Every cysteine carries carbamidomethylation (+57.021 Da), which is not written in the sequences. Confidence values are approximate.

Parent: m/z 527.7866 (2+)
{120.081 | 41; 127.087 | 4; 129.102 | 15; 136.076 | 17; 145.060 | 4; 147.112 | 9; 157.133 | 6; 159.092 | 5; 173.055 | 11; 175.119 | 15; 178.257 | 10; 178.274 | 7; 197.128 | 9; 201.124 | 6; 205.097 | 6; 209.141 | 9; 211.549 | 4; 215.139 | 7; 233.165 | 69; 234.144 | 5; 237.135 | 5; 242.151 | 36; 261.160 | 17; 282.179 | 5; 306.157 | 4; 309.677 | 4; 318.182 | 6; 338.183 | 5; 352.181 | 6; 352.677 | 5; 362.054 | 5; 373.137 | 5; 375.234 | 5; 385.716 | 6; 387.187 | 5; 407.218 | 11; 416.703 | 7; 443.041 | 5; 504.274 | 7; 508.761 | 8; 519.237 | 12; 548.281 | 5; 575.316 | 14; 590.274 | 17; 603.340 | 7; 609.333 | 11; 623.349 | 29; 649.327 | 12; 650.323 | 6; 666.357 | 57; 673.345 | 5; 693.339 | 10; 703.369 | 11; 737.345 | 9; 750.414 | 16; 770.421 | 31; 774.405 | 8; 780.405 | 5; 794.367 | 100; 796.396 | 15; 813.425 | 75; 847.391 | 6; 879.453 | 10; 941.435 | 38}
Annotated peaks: 147.112 -> y1 +K, 234.144 -> y2 +S, 609.333 -> y5 +GFK[+43.0058], 666.357 -> y6 +G, 813.425 -> y7 +F, 407.218 -> y7++, 242.151 -> b3 +GAI, 650.323 -> b7, 129.102 -> y1-H2O, 649.327 -> y6-NH3, 796.396 -> y7-NH3, 318.182 -> internal-IFG, 120.081 -> imm F
Proposed peptides:
* GAIFGGFK[+43.0058]SK (highly likely, 85%)
Modified residues: carbamylation on K8; Chemical formula: C49H75N13O13; Error: -2.0 ppm; Share of listed intensity explained: 32%; Backbone bonds with an ion: 6 of 9; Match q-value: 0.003; Protein's organism: Mus musculus; Measured neutral mass: 1053.559 Da; Order not shown by the fragments: G1-I3, G6-F7

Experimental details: Sample: Mus musculus. Recorded for this sample: material: liver; time: adult; extract: 80S ribosome (monosome) proteins. Proteins were digested with trypsin. Instrument used: Orbitrap Fusion Lumos. Fragmentation used: HCD.